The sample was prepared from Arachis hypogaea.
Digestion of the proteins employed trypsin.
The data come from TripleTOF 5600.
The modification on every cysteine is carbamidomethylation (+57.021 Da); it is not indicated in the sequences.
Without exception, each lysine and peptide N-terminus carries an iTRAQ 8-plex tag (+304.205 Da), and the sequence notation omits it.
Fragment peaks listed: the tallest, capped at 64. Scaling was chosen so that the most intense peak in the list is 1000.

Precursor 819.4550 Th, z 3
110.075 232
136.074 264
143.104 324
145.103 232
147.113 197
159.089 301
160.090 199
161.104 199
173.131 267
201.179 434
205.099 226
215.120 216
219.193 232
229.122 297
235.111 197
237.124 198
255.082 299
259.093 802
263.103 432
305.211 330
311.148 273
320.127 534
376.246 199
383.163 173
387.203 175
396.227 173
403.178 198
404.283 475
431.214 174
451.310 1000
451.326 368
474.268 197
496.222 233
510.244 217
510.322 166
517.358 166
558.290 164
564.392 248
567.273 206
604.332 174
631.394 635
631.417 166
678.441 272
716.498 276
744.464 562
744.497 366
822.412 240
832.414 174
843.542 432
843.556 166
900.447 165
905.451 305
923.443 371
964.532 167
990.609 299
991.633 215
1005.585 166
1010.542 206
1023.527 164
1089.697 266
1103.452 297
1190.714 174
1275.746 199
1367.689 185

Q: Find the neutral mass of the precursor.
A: Result 2455.343 Da; calc: (m/z − 1.00728) × 3.

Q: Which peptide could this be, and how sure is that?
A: VLNLVFVWAEDGMNLK
Confidence: secure, 99%

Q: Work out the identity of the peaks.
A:
451.326: y(1)
564.392: y(2)
678.441: y(3)
1367.689: y(9)
404.283: b(1)
517.358: b(2)
631.417: b(3)
744.497: b(4)
843.556: b(5)
1089.697: b(7)
716.498: a(4)
159.089: immonium W
305.211: intact tag

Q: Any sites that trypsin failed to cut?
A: No site was missed.

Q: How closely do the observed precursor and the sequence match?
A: Using the theoretical m/z of 819.4659, one obtains an error of -13.3 ppm.

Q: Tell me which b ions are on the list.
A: b1, b2, b3, b4, b5 and b7.